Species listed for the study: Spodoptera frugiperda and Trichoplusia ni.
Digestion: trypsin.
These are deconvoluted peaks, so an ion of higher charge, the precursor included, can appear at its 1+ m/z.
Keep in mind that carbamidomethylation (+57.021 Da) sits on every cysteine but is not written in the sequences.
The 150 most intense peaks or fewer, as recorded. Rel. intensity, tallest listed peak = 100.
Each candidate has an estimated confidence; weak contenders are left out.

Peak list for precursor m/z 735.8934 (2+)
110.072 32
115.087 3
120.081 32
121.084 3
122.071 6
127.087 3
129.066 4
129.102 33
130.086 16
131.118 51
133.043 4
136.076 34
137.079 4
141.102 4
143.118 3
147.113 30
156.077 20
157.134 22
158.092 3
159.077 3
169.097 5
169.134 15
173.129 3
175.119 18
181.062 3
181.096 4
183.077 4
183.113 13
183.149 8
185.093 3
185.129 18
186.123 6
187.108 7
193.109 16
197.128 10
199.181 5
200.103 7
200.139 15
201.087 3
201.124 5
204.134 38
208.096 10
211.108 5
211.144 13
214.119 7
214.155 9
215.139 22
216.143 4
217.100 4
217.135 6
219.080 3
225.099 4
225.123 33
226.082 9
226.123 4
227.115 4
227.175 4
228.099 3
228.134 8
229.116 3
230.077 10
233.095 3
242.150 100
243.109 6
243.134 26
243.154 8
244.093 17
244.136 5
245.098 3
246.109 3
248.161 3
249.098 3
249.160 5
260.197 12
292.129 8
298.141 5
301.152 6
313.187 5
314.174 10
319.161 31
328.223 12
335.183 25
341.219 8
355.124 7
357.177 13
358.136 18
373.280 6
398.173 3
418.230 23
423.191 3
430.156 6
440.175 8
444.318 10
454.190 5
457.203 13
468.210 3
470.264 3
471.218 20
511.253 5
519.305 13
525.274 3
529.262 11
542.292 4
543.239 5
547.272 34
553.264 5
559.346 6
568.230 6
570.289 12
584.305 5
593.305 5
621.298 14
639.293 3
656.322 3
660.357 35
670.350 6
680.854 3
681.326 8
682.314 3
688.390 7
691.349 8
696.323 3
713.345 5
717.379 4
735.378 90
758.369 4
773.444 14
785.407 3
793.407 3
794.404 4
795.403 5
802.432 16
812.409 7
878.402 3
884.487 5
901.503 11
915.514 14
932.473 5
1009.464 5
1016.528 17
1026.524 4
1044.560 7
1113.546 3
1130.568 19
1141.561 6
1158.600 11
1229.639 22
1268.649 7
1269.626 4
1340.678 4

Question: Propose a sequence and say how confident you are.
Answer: IQVNDQIIEVDGK 99%

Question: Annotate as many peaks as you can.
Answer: {"242.150": "b2", "204.134": "y2", "660.357": "y6", "547.272": "y5", "225.123": "b2-NH3", "129.102": "y1-H2O", "319.161": "y3", "147.113": "y1", "418.230": "y4", "1229.639": "y11", "471.218": "NDQI internal", "1130.568": "y10", "358.136": "NDQ internal", "1016.528": "y9", "130.086": "y1-NH3", "773.444": "y7", "457.203": "QVND internal", "357.177": "DQI internal", "570.289": "b5", "529.262": "y5-H2O", "901.503": "y8", "214.155": "a2", "341.219": "b3", "243.154": "b2 isotope", "681.326": "b6-NH3", "187.108": "y2-NH3", "301.152": "y3-H2O", "186.123": "y2-H2O", "670.350": "y12-H2O++", "553.264": "b5-NH3", "794.404": "b7-NH3", "1340.678": "y12-NH3", "542.292": "a5", "1113.546": "y10-NH3", "470.264": "DQII internal"}

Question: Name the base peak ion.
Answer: m/z 242.150 is identified as b2, representing the first 2 residues (IQ), charge 1+.

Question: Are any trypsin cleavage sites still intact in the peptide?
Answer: Zero.